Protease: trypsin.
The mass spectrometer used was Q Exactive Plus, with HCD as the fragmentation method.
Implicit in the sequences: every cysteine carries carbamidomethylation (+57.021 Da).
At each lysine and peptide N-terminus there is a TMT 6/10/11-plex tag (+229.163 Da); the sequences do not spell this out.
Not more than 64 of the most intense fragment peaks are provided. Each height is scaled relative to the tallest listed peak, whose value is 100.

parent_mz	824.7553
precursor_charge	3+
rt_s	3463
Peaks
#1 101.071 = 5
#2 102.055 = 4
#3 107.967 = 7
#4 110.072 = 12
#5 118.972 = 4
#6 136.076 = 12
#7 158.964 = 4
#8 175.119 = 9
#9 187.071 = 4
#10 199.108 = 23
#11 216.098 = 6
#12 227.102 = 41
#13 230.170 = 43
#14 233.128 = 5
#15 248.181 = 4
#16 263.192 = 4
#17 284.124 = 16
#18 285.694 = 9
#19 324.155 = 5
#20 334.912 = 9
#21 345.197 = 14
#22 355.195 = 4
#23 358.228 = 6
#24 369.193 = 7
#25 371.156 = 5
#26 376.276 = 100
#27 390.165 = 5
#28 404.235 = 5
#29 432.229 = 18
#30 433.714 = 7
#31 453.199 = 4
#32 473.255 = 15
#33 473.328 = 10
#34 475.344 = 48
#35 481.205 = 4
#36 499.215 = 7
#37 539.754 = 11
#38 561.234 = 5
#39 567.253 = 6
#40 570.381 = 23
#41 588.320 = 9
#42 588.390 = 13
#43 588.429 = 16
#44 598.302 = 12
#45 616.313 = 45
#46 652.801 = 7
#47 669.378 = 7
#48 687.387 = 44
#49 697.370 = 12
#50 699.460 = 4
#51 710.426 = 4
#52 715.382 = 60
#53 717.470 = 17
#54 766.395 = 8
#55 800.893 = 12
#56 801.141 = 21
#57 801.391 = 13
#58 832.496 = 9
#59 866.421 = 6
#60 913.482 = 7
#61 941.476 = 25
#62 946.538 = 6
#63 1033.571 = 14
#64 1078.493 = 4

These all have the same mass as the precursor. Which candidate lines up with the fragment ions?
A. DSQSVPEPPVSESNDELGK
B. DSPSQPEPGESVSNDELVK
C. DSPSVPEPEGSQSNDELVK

C (DSPSVPEPEGSQSNDELVK). Totals of matched b and y ions: 4 for A, 10 for B and 13 for C.

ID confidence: very high, 99%
Peak annotations: {"376.276": "y1", "475.344": "y2", "588.429": "y3", "717.470": "y4", "832.496": "y5", "946.538": "y6", "1033.571": "y7", "766.395": "y12 2+", "345.197": "b1", "432.229": "b2", "616.313": "b4", "715.382": "b5", "941.476": "b7", "699.460": "y4-H2O", "598.302": "b4-H2O", "697.370": "b5-H2O", "404.235": "a2", "588.320": "a4", "687.387": "a5", "913.482": "a7", "187.071": "internal EG", "199.108": "internal PE-CO", "216.098": "internal SQ", "227.102": "internal PE", "284.124": "internal PEG", "324.155": "internal PEP", "371.156": "internal PEGS", "453.199": "internal PEPE", "499.215": "internal PEGSQ", "101.071": "immonium Q", "102.055": "immonium E", "230.170": "cleaved tag"}